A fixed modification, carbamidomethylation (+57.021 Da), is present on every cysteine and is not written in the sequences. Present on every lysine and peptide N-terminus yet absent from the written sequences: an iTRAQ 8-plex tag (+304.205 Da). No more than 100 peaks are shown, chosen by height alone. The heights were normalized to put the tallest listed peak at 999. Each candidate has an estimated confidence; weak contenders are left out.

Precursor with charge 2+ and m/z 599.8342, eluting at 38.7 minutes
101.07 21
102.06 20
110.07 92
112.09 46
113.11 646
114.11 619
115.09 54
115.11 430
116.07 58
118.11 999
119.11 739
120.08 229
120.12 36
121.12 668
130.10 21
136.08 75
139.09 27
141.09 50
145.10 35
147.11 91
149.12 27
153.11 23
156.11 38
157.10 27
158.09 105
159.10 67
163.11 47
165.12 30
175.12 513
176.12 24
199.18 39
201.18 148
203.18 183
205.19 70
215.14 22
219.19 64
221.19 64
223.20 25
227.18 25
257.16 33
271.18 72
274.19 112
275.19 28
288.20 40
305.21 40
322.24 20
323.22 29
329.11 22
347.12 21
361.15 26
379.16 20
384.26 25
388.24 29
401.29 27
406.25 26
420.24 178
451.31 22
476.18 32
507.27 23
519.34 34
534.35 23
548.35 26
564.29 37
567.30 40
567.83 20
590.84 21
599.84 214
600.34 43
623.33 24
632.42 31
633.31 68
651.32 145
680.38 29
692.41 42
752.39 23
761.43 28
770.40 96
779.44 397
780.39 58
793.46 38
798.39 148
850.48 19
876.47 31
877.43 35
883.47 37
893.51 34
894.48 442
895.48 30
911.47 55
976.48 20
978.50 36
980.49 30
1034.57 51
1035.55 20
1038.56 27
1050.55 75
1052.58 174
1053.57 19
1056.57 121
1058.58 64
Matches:
1) DSGSFLLR [99%]
Mods: only the fixed ones
Chemical formula: C46[13C]7H87N14[15N]O16
Precursor error: -10.2 ppm
Intensity explained: 65%
Bond coverage: 7 of 7
Fragment annotation:
R-NH3 immonium: 112.09
tag reporter: 113.11
tag reporter: 114.11
tag reporter: 115.11
tag reporter: 118.11
tag reporter: 119.11
tag reporter: 120.12
tag reporter: 121.12
y1-NH3: 158.09
y1: 175.12
y1 M+1: 176.12
y2-NH3: 271.18
y2: 288.20
internal-SGSF: 379.16
y3-NH3: 384.26
y3: 401.29
b1: 420.24
b2: 507.27
y4: 548.35
b3: 564.29
parent-H2O²⁺: 590.84
parent²⁺: 599.84
parent²⁺ M+1: 600.34
a4: 623.33
b4-H2O: 633.31
b4: 651.32
y6: 692.41
y7-H2O: 761.43
a5: 770.40
y7: 779.44
b5-H2O: 780.39
b5: 798.39
a6: 883.47
b6: 911.47

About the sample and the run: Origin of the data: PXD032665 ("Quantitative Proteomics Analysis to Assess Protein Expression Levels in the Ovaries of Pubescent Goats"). The biological material was derived from Capra hircus. Recorded for this sample: strain: Anhui white goat; material: ovary; itraq mix: prepubertal and pubertal ovaries. Enzyme used for proteolysis: trypsin. For these measurements the instrument was Q Exactive HF.